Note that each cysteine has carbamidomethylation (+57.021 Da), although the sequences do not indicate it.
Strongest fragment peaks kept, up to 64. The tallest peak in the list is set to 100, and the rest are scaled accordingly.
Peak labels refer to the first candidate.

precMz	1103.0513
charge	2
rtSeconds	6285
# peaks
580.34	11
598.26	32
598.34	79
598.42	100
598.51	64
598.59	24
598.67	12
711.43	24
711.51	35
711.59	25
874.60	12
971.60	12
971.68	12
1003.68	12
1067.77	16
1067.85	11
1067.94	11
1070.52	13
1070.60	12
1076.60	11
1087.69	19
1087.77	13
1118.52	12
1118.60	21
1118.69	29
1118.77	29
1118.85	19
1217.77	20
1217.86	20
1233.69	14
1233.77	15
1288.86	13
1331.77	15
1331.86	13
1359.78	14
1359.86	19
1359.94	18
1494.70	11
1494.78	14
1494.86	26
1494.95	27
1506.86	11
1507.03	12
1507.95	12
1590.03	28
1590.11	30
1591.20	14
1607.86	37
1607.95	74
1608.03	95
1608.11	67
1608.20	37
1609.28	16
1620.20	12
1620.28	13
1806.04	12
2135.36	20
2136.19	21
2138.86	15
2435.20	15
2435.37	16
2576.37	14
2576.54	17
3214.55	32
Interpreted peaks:
* 598.42 = y5
* 711.51 = y6
* 874.60 = y7
* 1003.68 = y8
* 1118.77 = y9
* 1217.86 = y10
* 1288.86 = y11
* 1359.86 = y12
* 1507.03 = y13
* 1620.20 = y14
* 1087.69 = b11
* 1331.77 = b13
* 1494.95 = b14
* 1608.03 = b15
* 1806.04 = b17
* 580.34 = y5-H2O
* 971.68 = b10-NH3
* 1070.60 = b11-NH3
* 1590.11 = b15-H2O
* 1507.95 = y13 isotope
* 1591.20 = b15-H2O isotope
Leading candidate: TGAINELM(ox)AAVDEYIPTPQR (prob. 99%)
Modified residues: oxidation on M8 | Chemical formula: C95H153N25O33S | Calculated mass: 2204.0783 Da | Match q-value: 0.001 | Protein: Elongation factor Tu (tuf, Q6MU81) | Location: 186-205 | Measured neutral mass: 2204.088 Da | Residues the ladder does not order: T1-E6, P16-T17, P18-R20

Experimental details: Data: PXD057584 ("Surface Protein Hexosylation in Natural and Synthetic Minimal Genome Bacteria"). The study covers Mycoplasmoides genitalium G37 and Mycoplasma mycoides subsp. capri str. GM12. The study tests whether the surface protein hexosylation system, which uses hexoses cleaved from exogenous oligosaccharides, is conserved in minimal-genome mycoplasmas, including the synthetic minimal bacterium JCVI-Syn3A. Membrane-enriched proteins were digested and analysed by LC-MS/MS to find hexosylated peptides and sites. Sample conditions: strain: JCVI-Syn3A; material: membrane-enriched cell fraction; genotype: synthetic minimal genome; medium: SP4 medium with 3 mg/mL maltose; time: stationary phase; extract: trypsin/Lys-C digest, C18 cleanup. enzyme=trypsin. Acquisition was done on LTQ Orbitrap Velos Pro. Fragment m/z values are accurate only to about 0.5.